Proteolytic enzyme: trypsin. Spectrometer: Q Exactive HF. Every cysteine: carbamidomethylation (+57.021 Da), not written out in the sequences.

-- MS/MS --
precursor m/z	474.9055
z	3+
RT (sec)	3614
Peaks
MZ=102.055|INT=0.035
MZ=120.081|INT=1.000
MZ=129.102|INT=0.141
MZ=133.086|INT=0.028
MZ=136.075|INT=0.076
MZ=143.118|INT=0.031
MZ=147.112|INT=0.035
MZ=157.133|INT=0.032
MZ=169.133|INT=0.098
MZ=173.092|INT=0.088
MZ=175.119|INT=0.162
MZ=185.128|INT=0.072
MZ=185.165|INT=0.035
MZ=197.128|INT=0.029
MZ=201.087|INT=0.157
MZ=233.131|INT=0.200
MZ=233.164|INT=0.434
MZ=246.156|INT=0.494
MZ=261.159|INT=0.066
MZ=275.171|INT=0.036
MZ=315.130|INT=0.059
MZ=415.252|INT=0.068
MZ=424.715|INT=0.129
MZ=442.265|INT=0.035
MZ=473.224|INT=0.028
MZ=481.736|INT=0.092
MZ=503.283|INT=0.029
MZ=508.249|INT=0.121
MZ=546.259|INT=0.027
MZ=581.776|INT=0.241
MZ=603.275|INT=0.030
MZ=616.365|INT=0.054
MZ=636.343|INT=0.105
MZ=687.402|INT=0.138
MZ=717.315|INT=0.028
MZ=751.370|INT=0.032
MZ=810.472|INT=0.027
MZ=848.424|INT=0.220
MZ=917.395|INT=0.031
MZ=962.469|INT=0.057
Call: FLAENPDKFDAR
Estimated confidence: near certain
Modified residues: none
Molecular formula: C64H95N17O20
Theoretical neutral mass: 1421.6939 Da
Error: +0.5 ppm
Intensity explained: 77%
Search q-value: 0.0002
Order not fixed by the main ion series: F1-L2, F9-D10
Matched peaks:
102.06 E immonium
120.08 F immonium
157.13 internal LA-CO
173.09 internal AE-CO
175.12 y1
185.13 internal LA
201.09 internal AE
233.16 a2
246.16 y2
261.16 b2
315.13 internal AEN
424.72 y7++
473.22 y8-NH3++
481.74 y8++
508.25 y4
546.26 y9++
581.78 y10++
603.28 internal PDKFD
636.34 y5
751.37 y6
848.42 y7
962.47 y8